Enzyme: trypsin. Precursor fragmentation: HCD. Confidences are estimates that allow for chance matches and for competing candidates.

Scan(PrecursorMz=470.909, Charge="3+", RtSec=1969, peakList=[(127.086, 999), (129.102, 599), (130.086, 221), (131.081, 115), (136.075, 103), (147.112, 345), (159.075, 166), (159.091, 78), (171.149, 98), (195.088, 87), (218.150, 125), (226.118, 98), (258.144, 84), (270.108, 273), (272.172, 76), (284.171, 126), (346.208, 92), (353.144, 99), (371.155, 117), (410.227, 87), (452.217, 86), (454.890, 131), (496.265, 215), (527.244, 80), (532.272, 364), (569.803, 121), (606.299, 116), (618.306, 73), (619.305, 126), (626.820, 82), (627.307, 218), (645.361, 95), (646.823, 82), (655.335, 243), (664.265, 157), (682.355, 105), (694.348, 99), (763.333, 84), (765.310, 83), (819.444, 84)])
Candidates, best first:
  TGNFTAHGDIIHK, 99%
PTMs: none
Chemical formula: C62H95N19O19
Matched intensity: 39%
Precursor neutral mass: 1409.705 Da
Specificity: one end was not made by the enzyme
Assignments: 129.10 y1-H2O, 147.11 y1, 655.34 y12++, 130.09 y1-NH3, 496.27 y9++, 159.08 b2, 284.17 y2, 569.80 y10++, 131.08 a2, 410.23 y7++, 819.44 y7, 646.82 y12-NH3++, 626.82 y11++, 618.31 y11-NH3++